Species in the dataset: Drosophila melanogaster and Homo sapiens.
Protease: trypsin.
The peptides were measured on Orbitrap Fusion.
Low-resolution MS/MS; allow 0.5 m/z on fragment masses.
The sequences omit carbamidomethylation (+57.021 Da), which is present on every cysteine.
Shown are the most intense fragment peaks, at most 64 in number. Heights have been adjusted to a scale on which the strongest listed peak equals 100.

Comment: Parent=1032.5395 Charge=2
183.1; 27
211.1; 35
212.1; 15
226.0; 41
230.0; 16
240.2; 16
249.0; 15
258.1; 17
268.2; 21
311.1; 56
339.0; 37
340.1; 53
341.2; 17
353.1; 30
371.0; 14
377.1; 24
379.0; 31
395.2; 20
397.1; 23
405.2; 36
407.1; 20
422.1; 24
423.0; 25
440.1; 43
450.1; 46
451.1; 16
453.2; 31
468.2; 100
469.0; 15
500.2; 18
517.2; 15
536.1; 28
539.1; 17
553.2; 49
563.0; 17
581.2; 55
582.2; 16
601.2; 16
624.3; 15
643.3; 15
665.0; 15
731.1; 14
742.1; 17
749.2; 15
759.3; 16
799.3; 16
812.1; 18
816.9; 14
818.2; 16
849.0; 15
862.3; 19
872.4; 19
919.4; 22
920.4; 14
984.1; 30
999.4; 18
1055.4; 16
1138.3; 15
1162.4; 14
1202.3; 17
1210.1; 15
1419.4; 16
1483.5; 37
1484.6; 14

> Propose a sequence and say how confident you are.
1) AGPLELPLAFAATFIEM[Oxidation]EK, probability 0.99

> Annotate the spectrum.
b3 226.0 | y2-H2O 258.1 | a4 311.1 | b4 339.0 | y3 423.0 | b5-H2O 450.1 | b5-H2O+i 451.1 | b5 468.2 | b5+i 469.0 | a6 553.2 | b6 581.2 | b6+i 582.2 | y6 812.1 | b9 862.3 | y9 1055.4 | y10 1202.3 | y13 1483.5 | y13+i 1484.6

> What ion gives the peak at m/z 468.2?
m/z 468.2 is due to b5, that is, the first 5 residues (AGPLE), charge 1+.